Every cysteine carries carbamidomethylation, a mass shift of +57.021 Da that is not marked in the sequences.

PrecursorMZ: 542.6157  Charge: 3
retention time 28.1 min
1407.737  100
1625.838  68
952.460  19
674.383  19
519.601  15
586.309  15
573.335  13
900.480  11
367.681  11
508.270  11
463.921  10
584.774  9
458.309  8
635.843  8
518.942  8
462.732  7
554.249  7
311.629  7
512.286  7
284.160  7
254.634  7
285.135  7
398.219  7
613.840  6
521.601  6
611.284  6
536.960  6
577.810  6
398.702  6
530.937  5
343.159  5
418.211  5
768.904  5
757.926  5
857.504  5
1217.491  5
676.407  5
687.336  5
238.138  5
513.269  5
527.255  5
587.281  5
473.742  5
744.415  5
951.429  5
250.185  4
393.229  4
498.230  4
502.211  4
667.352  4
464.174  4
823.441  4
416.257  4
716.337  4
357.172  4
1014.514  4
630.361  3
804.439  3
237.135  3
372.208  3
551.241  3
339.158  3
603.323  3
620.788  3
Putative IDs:
- AFHVRDPETDALVR	99%
Mods: none
Formula: C71H112N22O22
Theoretical neutral mass: 1624.8322 Da
Precursor error: -4.2 ppm
Intensity explained: 53%
Cleavages seen: 8 of 13
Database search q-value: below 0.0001
Protein match: PSK-family transcription factor (CCNA_00676, A0A0H3C609)
Location: 2-15
Order not shown by the fragments: R5-D6, P7-E8, A11-R14
Ions assigned:
1407.737  100 = y12+
1625.838  68 = precursor+
952.460  19 = b8+
674.383  19 = y6+
519.601  15 = ?
586.309  15 = y10++
573.335  13 = y5+
900.480  11 = y8+
367.681  11 = ?
508.270  11 = ?
463.921  10 = ?
584.774  9 = b10++
458.309  8 = y4+
635.843  8 = y11++
518.942  8 = y13+++
462.732  7 = ?
554.249  7 = ?
311.629  7 = ?
512.286  7 = ?
284.160  7 = ?
254.634  7 = ?
285.135  7 = ?
398.219  7 = ?
613.840  6 = ?
521.601  6 = ?
611.284  6 = b11-H2O++
536.960  6 = ?
577.810  6 = ?
398.702  6 = ?
530.937  5 = ?
343.159  5 = ?
418.211  5 = ?
768.904  5 = y13-H2O++
757.926  5 = ?
857.504  5 = ?
1217.491  5 = ?
676.407  5 = ?
687.336  5 = ?
238.138  5 = ?
513.269  5 = ?
527.255  5 = b9++
587.281  5 = ?
473.742  5 = ?
744.415  5 = ?
951.429  5 = ?
250.185  4 = ?
393.229  4 = ?
498.230  4 = int. RDPE
502.211  4 = ?
667.352  4 = ?
464.174  4 = ?
823.441  4 = ?
416.257  4 = ?
716.337  4 = ?
357.172  4 = ?
1014.514  4 = ?
630.361  3 = ?
804.439  3 = ?
237.135  3 = ?
372.208  3 = ?
551.241  3 = ?
339.158  3 = ?
603.323  3 = ?
620.788  3 = ?

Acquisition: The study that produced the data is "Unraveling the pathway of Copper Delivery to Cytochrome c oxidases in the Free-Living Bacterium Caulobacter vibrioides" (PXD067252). Sample species: Caulobacter vibrioides NA1000. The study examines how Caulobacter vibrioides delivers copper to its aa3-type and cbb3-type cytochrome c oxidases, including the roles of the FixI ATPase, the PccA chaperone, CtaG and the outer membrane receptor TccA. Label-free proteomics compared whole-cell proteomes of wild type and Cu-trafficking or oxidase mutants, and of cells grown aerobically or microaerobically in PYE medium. Recorded for this sample: strain: NA1000; material: whole cells. Proteins were digested with trypsin. The mass spectrometer used for acquisition was timsTOF Pro.